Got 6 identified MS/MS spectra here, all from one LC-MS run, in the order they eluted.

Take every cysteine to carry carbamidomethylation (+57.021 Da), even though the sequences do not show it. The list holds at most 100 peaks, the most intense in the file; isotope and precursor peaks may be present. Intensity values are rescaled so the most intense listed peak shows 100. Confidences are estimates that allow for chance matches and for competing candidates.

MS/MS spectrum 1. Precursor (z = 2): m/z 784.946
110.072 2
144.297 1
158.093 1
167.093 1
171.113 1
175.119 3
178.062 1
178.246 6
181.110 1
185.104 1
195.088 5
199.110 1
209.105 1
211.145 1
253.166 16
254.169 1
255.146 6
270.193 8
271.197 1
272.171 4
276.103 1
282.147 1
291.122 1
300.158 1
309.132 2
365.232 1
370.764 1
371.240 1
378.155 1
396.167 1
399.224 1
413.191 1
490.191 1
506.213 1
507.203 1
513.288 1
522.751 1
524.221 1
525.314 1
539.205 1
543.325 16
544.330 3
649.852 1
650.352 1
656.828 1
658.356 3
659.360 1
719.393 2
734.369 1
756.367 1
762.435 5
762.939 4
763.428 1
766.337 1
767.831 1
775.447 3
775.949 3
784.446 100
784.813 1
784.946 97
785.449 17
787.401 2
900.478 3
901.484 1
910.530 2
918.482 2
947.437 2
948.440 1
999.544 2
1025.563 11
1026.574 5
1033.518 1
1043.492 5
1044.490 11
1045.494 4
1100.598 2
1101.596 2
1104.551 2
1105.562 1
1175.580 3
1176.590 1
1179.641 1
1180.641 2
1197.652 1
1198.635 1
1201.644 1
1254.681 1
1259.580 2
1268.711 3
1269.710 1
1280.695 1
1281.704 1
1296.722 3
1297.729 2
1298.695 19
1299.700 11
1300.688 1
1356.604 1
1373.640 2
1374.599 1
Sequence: LRPTTVLEDATVPR via the M+1 peak
Probability: 0.99
Other candidates: n/a
What each peak is:
mz,ion
158.093,y1-NH3
171.113,PT-CO internal
175.119,y1
199.110,PT internal
253.166,b2-NH3
254.169,b2-NH3 isotope
255.146,y2-NH3
270.193,b2
271.197,b2 isotope
272.171,y2
282.147,PTT-H2O internal
300.158,PTT internal
371.240,y3
399.224,PTTV internal
513.288,b9++
525.314,y5-H2O
543.325,y5
544.330,y5 isotope
649.852,y12++
650.352,y12++ isotope
658.356,y6
659.360,y6 isotope
719.393,y13-NH3++
775.447,parent-H2O++
775.949,parent-H2O++ isotope
784.446,parent++
784.946,parent++ isotope
785.449,parent++ 2nd isotope
787.401,y7
900.478,y8
901.484,y8 isotope
910.530,b8
999.544,y9
1025.563,b9
1026.574,b9 isotope
1100.598,y10
1101.596,y10 isotope
1179.641,b11-H2O
1180.641,b11-H2O isotope
1197.652,b11
1201.644,y11
1280.695,y12-H2O
1281.704,y12-H2O isotope
1296.722,b12
1297.729,b12 isotope
1298.695,y12
1299.700,y12 isotope

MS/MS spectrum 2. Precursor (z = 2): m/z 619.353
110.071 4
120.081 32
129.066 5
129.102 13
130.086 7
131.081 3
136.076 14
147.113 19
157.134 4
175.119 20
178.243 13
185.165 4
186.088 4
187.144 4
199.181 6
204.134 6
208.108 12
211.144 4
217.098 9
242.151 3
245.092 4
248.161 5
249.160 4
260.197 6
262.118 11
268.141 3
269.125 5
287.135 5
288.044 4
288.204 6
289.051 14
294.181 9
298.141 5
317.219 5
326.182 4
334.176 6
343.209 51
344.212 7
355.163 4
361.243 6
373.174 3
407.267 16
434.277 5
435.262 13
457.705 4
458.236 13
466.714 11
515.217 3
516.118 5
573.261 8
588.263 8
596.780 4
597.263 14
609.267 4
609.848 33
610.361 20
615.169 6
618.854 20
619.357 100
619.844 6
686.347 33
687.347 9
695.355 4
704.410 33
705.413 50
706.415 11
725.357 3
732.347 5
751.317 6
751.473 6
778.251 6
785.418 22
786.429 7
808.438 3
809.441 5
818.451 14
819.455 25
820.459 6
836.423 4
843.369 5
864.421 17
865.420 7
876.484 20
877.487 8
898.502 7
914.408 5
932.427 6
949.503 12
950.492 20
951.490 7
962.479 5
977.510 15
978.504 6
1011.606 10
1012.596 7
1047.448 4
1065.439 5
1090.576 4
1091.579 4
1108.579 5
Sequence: QPLLVLDDPAR via the M+1 peak
Probability: 0.99
Other candidates: n/a
What each peak is:
mz,ion
175.119,y1
208.108,b2-H2O
287.135,y5++
326.182,y3-NH3
343.209,y3
344.212,y3 isotope
434.277,b4-H2O
435.262,b4-NH3
458.236,y4
573.261,y5
609.848,parent-H2O++
618.854,parent++
619.357,parent++ isotope
686.347,y6
687.347,y6 isotope
785.418,y7
876.484,b8-H2O
877.487,b8-H2O isotope
898.502,y8

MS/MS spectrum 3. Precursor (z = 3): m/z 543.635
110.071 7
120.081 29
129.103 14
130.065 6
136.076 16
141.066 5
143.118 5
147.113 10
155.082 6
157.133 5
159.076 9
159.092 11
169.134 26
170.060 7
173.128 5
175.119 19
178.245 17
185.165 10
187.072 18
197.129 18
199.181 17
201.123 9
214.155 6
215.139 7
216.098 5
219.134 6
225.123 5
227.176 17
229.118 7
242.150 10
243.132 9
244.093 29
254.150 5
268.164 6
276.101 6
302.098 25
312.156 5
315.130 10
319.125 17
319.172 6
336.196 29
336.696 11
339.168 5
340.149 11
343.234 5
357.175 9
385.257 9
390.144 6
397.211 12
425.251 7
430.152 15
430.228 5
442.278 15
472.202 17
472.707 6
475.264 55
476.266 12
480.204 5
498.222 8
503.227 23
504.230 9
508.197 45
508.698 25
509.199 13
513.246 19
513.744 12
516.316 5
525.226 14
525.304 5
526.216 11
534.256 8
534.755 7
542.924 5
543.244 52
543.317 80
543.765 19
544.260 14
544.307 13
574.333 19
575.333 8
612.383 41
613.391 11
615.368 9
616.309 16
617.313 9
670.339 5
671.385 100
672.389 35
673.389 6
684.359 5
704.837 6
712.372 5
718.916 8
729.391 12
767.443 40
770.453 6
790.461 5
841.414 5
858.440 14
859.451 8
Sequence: M(ox)QNILLEVPVGVSGR via the M+1 peak
Probability: 0.99
Other candidates: n/a
What each peak is:
mz,ion
175.119,y1
254.150,PVG internal
276.101,b2
319.172,y3
336.196,y7++
336.696,y7++ isotope
390.144,b3
475.264,y5
476.266,y5 isotope
503.227,b4
504.230,b4 isotope
574.333,y6
575.333,y6 isotope
616.309,b5
617.313,b5 isotope
671.385,y7
672.389,y7 isotope
673.389,y7 2nd isotope
712.372,b6-NH3
729.391,b6
770.453,y8
841.414,b7-NH3
858.440,b7
859.451,b7 isotope

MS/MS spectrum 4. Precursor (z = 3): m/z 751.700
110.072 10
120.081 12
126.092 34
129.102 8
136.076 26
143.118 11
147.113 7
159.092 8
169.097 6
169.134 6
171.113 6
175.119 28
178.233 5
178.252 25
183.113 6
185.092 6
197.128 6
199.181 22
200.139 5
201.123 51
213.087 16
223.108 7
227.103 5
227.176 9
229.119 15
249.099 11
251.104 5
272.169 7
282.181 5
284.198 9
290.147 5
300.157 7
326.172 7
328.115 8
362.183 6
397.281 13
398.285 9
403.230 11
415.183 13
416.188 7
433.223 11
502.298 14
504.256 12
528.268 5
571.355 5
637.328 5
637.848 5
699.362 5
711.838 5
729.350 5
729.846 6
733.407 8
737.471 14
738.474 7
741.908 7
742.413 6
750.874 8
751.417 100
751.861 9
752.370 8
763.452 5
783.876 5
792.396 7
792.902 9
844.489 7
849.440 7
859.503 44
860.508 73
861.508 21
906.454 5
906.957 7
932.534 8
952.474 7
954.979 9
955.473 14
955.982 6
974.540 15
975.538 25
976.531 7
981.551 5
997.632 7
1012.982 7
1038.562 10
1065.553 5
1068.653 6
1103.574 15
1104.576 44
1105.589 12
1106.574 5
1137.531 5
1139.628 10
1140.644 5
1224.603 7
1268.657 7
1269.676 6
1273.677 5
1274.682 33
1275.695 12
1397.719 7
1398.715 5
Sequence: DLDPDLWEETGHNSELLLR via the M+1 peak
Probability: 0.99
Other candidates: n/a
What each peak is:
mz,ion
110.072,H immonium
159.092,W immonium
175.119,y1
201.123,a2
229.119,b2
699.362,y12++
783.876,y13-NH3++
792.396,y13++
792.902,y13++ isotope
844.489,y7
906.454,y15++
906.957,y15++ isotope
954.979,y16++
955.473,y16++ isotope
955.982,y16++ 2nd isotope
981.551,y8
1038.562,y9
1139.628,y10
1268.657,y11
1397.719,y12
1398.715,y12 isotope

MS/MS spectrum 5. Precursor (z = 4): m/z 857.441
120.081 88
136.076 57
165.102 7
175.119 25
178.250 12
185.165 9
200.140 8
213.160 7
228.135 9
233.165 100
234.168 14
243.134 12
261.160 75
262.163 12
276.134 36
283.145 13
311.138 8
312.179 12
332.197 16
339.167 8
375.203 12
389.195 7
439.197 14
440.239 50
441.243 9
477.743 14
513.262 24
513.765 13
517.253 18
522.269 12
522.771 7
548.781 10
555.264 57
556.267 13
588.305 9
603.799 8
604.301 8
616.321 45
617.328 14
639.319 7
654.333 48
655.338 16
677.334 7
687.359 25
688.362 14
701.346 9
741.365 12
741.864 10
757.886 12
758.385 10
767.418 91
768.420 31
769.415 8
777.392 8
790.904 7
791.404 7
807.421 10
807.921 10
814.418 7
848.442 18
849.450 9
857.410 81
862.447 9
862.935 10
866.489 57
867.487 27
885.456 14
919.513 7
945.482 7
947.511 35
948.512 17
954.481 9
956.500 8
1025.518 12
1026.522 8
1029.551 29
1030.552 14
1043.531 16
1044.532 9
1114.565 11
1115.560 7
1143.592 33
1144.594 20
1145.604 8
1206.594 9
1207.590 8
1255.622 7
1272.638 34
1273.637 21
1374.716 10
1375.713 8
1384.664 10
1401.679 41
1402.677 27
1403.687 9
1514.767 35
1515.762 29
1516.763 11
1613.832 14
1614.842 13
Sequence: FLAPGPHQVPTASAYFQVLEENYVLVDQHR via the M+1 peak
Probability: 0.99
Other candidates: n/a
What each peak is:
mz,ion
120.081,F immonium
136.076,Y immonium
175.119,y1
185.165,VL-CO internal
200.140,QV-CO internal
213.160,VL internal
228.135,QV internal
233.165,a2
234.168,a2 isotope
243.134,LE internal
261.160,b2
262.163,b2 isotope
276.134,FQ internal
283.145,YF-CO internal
311.138,YF internal
312.179,y2
332.197,b3
375.203,y6-H2O++
389.195,PGPH internal
439.197,YFQ internal
440.239,y3
441.243,y3 isotope
517.253,PGPHQ internal
555.264,y4
556.267,y4 isotope
616.321,PGPHQV internal
617.328,PGPHQV internal isotope
654.333,y5
655.338,y5 isotope
701.346,y11++
757.886,y12++
758.385,y12++ isotope
767.418,y6
768.420,y6 isotope
807.421,y13++
807.921,y13++ isotope
848.442,b8
849.450,b8 isotope
862.447,y14-H2O++
862.935,y14-NH3++
866.489,y7
867.487,y7 isotope
919.513,a9
947.511,b9
948.512,b9 isotope
956.500,b18++
1029.551,y8
1030.552,y8 isotope
1143.592,y9
1144.594,y9 isotope
1145.604,y9 2nd isotope
1272.638,y10
1273.637,y10 isotope
1374.716,b14
1375.713,b14 isotope
1384.664,y11-NH3
1401.679,y11
1402.677,y11 isotope
1403.687,y11 2nd isotope
1514.767,y12
1515.762,y12 isotope
1516.763,y12 2nd isotope
1613.832,y13
1614.842,y13 isotope

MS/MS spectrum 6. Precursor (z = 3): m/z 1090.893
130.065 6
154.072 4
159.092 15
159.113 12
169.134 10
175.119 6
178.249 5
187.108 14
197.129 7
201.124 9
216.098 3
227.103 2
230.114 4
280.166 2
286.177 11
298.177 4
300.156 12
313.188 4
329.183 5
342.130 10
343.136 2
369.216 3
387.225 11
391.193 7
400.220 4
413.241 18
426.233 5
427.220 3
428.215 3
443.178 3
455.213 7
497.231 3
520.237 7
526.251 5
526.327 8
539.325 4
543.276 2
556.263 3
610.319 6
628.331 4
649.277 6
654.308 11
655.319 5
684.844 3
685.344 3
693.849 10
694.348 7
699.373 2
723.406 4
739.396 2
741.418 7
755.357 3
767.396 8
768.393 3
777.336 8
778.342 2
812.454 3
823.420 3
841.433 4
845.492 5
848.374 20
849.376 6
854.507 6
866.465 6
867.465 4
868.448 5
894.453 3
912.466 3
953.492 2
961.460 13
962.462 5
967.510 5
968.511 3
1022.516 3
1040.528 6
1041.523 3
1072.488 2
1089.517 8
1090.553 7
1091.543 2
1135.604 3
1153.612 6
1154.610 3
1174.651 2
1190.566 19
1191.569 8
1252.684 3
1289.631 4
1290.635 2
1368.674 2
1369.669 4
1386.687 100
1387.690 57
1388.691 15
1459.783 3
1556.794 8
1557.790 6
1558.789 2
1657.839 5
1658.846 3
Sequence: SVVTPEDIAQIVSSWTGIPVTQLAQEESER via the M+1 peak
Probability: 0.99
Other candidates: n/a
What each peak is:
mz,ion
159.092,W immonium
159.113,a2
169.134,PV-CO internal
175.119,y1
187.108,b2
197.129,PV internal
201.124,VT internal
227.103,PE internal
230.114,TQ internal
280.166,VTP-H2O internal
286.177,b3
298.177,VTP internal
300.156,DIA internal
313.188,IAQ internal
329.183,VTQ internal
342.130,PED internal
343.136,PED internal isotope
369.216,b4-H2O
387.225,b4
391.193,y3
426.233,PVTQ internal
427.220,VTPE internal
428.215,DIAQ internal
443.178,TPED internal
455.213,PEDI internal
520.237,y4
526.251,PEDIA internal
649.277,y5
654.308,PEDIAQ internal
684.844,y12-H2O++
685.344,y12-H2O++ isotope
693.849,y12++
694.348,y12++ isotope
777.336,y6
778.342,y6 isotope
823.420,b8-H2O
841.433,b8
848.374,y7
849.376,y7 isotope
894.453,b9-H2O
912.466,b9
961.460,y8
962.462,y8 isotope
1022.516,b10-H2O
1040.528,b10
1041.523,b10 isotope
1072.488,y9-NH3
1090.553,parent+++
1135.604,b11-H2O
1153.612,b11
1154.610,b11 isotope
1190.566,y10
1191.569,y10 isotope
1252.684,b12
1289.631,y11
1290.635,y11 isotope
1368.674,y12-H2O
1369.669,y12-NH3
1386.687,y12
1387.690,y12 isotope
1388.691,y12 2nd isotope
1556.794,y14
1557.790,y14 isotope
1558.789,y14 2nd isotope
1657.839,y15
1658.846,y15 isotope

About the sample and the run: Material from Moorella thermoacetica ATCC 39073 was analysed. The sample: strain: ATCC 39073. The enzyme used for digestion was trypsin. Instrument: Orbitrap Fusion Lumos; fragmentation: HCD.